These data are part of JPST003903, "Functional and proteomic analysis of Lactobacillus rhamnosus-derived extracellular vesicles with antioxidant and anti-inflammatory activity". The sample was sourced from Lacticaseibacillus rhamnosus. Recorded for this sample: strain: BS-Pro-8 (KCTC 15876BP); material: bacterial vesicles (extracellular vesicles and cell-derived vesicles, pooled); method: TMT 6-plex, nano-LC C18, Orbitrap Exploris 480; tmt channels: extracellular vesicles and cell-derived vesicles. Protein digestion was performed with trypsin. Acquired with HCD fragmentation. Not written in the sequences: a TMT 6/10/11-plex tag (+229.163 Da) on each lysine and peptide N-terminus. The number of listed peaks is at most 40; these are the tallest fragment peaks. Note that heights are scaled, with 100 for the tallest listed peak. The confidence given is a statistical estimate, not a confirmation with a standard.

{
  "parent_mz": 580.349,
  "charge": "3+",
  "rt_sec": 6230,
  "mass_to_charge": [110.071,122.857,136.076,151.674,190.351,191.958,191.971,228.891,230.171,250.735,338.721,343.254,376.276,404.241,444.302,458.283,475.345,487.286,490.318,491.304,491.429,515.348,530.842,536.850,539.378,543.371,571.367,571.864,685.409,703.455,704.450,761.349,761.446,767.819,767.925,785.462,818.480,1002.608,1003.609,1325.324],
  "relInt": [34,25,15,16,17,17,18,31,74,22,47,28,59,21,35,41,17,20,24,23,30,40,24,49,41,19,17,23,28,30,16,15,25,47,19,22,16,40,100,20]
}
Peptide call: IPVHMVETINK (0.99)
Modifications: only the fixed ones | Explained intensity: 29% | Backbone bonds with an ion: 7 of 10 | Measured neutral mass: 1738.025 Da
Assigned peaks:
110.071: imm. H
230.171: tag ion
338.721: b4++
343.254: b1
376.276: y1
404.241: b5++
490.318: y2
539.378: b3
704.450: y4